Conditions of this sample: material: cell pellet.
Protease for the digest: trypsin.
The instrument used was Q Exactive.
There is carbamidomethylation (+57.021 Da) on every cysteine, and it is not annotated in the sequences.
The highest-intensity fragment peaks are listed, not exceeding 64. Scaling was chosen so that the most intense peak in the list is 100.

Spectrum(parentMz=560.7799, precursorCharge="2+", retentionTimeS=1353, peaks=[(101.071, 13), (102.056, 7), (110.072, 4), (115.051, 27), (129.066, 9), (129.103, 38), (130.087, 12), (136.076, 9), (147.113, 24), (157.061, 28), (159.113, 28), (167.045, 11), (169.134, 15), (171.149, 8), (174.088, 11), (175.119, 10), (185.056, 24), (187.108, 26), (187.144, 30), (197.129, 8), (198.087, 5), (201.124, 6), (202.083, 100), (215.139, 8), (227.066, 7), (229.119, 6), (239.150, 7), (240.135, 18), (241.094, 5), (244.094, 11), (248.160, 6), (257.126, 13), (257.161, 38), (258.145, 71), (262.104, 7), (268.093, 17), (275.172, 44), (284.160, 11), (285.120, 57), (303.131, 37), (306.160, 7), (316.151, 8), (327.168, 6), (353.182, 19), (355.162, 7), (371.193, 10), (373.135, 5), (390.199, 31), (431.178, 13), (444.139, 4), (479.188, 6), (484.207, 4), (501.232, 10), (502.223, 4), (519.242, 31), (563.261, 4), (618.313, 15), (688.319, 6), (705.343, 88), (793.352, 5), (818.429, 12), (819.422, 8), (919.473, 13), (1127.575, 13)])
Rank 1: SNTISVEDQK, 99%
Modified residues: none
Molecular formula: C45H77N13O20
Precursor error: +4.0 ppm
Intensity explained: 73%
Cleavages seen: 8 of 9
Observed mass: 1119.545 Da
Order taken from the database: S1-N2
What each peak is:
202.083,b2
705.343,y6
258.145,y2-NH3
285.120,b3-H2O
275.172,y2
129.103,y1-H2O
257.161,y2-H2O
303.131,b3
390.199,y3
519.242,y4
187.144,int. TI-CO
159.113,int. SV-CO
187.108,int. SV
185.056,b2-NH3
147.113,y1
618.313,y5
919.473,y8
431.178,int. SVED
101.071,immonium Q
818.429,y7
130.087,y1-NH3
174.088,a2
244.094,int. DQ
501.232,y4-H2O
316.151,int. SVE
215.139,int. TI
197.129,int. TI-H2O
102.056,immonium E
201.124,int. IS
688.319,y6-NH3
229.119,int. VE
373.135,int. EDQ